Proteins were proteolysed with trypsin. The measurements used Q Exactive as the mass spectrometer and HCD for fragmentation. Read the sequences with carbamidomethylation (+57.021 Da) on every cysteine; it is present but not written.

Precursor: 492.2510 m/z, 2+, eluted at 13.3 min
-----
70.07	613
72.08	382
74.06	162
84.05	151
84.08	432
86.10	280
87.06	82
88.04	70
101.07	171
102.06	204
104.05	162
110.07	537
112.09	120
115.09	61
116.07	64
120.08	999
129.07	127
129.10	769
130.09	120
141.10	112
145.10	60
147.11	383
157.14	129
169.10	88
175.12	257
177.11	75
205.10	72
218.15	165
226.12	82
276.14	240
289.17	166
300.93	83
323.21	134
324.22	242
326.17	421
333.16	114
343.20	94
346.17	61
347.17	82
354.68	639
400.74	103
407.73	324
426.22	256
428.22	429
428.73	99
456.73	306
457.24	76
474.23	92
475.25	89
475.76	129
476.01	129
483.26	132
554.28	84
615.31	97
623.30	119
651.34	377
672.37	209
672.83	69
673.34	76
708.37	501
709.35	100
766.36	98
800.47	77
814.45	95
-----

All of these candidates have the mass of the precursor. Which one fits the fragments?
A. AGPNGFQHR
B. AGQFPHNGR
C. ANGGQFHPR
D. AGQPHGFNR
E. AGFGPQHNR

Best fit: E
b and y ion matches: 5 for A, 4 for B, 2 for C, 5 for D and 12 for E.

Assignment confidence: firm
Fragment ions: immonium P = 70.07, immonium Q-NH3 = 84.05, immonium N = 87.06, a2 = 101.07, immonium H = 110.07, immonium R-NH3 = 112.09, immonium F = 120.08, b2 = 129.07, y1 = 175.12, internal GF-CO = 177.11, internal GF = 205.10, internal PQ = 226.12, b3 = 276.14, y2 = 289.17, y5++ = 326.17, b4 = 333.16, y6-NH3++ = 346.17, y6++ = 354.68, y3 = 426.22, y7++ = 428.22, y8++ = 456.73, y4 = 554.28, y5 = 651.34, y6 = 708.37